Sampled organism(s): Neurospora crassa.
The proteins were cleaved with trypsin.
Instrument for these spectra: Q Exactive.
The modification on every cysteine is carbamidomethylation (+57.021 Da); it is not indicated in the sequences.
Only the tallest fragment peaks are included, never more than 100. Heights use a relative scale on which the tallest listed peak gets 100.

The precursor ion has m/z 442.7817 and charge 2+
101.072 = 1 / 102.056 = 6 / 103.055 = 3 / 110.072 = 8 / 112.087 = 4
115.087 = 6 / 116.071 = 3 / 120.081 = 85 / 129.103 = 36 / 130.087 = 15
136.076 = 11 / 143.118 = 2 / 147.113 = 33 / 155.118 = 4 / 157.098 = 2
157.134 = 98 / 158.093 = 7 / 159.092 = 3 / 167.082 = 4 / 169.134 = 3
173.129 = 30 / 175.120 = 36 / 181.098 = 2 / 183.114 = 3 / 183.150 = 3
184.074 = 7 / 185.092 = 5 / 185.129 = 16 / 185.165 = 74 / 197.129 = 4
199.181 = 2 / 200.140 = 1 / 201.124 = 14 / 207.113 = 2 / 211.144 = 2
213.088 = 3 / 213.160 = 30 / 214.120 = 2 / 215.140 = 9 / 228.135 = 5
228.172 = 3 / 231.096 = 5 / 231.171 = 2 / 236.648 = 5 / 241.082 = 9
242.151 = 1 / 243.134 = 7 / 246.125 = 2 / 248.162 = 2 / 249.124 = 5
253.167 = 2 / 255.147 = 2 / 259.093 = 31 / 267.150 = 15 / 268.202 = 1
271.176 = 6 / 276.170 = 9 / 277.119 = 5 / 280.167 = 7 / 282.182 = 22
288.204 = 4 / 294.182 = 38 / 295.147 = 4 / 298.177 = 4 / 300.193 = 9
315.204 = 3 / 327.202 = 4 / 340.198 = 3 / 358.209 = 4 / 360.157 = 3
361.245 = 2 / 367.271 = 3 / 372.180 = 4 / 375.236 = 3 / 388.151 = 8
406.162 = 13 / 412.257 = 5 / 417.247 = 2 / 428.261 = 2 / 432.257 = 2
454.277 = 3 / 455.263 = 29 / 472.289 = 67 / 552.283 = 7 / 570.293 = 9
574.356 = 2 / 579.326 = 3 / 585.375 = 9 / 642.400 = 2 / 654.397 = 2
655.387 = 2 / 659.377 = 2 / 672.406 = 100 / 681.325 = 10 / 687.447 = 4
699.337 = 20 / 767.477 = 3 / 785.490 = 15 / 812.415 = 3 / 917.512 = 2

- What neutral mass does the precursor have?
  A neutral mass of 883.549 Da follows from (m/z − 1.00728) × 2.

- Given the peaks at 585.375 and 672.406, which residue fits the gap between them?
  Spacing 87.031 -> serine (S), residue mass 87.032.

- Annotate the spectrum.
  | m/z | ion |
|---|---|
| 112.087 | immonium R-NH3 |
| 158.093 | y1-NH3 |
| 175.120 | y1 |
| 185.165 | a2 |
| 213.160 | b2 |
| 228.135 | y4-NH3++ |
| 236.648 | y4++ |
| 271.176 | y2-NH3 |
| 280.167 | internal-SIP-H2O |
| 282.182 | b3-H2O |
| 288.204 | y2 |
| 298.177 | internal-SIP |
| 300.193 | b3 |
| 358.209 | y3-NH3 |
| 375.236 | y3 |
| 454.277 | y4-H2O |
| 455.263 | y4-NH3 |
| 472.289 | y4 |
| 585.375 | y5 |
| 654.397 | y6-H2O |
| 672.406 | y6 |
| 767.477 | y7-H2O |
| 785.490 | y7 |

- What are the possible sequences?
  VLSIPSLR 99%

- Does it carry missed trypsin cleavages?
  Zero missed sites.

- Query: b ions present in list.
  b2 and b3.

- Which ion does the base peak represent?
  Peak m/z 672.406 -> y6: the last 6 residues (SIPSLR), charge 1+.

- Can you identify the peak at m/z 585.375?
  The signal at m/z 585.375 corresponds to y5, namely the last 5 residues (IPSLR), charge 1+.